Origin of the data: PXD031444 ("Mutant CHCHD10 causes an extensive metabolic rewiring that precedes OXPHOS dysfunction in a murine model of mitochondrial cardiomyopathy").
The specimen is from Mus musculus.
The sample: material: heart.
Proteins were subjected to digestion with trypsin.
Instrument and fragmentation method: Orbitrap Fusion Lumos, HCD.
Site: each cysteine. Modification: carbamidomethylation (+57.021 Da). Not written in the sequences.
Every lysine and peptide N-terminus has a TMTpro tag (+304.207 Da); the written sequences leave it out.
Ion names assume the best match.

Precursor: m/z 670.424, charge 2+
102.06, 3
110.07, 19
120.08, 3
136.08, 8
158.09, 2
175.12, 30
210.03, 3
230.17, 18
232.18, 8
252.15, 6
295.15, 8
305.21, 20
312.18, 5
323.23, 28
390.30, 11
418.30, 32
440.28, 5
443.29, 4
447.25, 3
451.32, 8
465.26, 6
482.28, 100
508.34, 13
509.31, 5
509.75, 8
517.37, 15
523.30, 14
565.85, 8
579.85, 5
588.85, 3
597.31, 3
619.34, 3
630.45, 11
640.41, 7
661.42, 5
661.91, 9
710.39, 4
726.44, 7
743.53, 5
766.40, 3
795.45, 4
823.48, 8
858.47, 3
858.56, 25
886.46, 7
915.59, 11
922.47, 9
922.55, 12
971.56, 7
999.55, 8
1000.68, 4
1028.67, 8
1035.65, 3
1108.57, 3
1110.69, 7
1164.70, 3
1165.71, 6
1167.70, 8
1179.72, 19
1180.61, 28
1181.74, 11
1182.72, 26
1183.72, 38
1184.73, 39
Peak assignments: y1 (175.12), y2 (312.18), y4 (482.28), y5 (597.31), y6 (710.39), y7 (823.48), y8 (922.55), b1 (418.30), b2 (517.37), b3 (630.45), b4 (743.53), b5 (858.56), b6 (915.59), b7 (1028.67), y1-NH3 (158.09), y2-NH3 (295.15), y4-NH3 (465.26), a1 (390.30), a7 (1000.68), parent-H2O^2 (661.42), parent-NH3^2 (661.91), imm H (110.07), intact tag (305.21)
Proposed peptides:
* LVLLDGIHR | confident
Modifications: only the fixed ones
Formula: C55[13C]7H107N15[15N]2O15
Monoisotopic mass: 1338.8308 Da
Explained intensity: 47%
Cleavages seen: 8 of 8
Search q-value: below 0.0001
From protein: von Willebrand factor A domain-containing protein 8 (Vwa8, Q8CC88)
Protein positions: 509-517
Stretches of unproven order: none